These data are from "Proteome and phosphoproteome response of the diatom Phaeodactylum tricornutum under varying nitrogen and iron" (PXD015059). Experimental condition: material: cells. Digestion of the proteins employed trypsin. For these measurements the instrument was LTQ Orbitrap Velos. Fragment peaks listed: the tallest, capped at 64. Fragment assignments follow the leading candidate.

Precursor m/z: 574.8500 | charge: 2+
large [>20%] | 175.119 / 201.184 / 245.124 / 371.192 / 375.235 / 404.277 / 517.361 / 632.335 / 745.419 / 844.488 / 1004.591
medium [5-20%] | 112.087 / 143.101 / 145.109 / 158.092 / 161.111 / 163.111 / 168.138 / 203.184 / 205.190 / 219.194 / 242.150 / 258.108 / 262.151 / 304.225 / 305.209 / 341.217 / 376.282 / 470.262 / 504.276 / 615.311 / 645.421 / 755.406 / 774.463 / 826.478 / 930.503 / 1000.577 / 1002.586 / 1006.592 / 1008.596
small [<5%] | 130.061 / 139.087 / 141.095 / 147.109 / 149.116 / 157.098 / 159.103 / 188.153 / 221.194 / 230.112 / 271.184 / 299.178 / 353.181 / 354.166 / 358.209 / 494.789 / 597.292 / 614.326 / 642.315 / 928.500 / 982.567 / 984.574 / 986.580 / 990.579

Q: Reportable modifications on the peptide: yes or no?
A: Yes, it bears an iTRAQ 8-plex tag on the N-terminus.

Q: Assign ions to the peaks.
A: 175.119 y1 | 262.151 y2 | 375.235 y3 | 504.276 y4 | 632.335 y5 | 745.419 y6 | 404.277 b1 | 517.361 b2 | 645.421 b3 | 774.463 b4 | 158.092 y1-NH3 | 245.124 y2-NH3 | 358.209 y3-NH3 | 614.326 y5-H2O | 615.311 y5-NH3 | 376.282 a1 | 230.112 QE-CO internal | 242.150 IQ internal | 258.108 QE internal | 353.181 IQE-H2O internal | 371.192 IQE internal | 112.087 imm. R-NH3

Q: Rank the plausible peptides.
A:
#1 [+304.2054]-VIQEISR [very high]

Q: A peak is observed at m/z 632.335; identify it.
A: The m/z 632.335 peak is y5, meaning the last 5 residues (QEISR), charge 1+.

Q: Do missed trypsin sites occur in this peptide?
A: No.

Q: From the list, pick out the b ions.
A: b1, b2, b3 and b4.

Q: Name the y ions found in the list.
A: y1, y2, y3, y4, y5 and y6.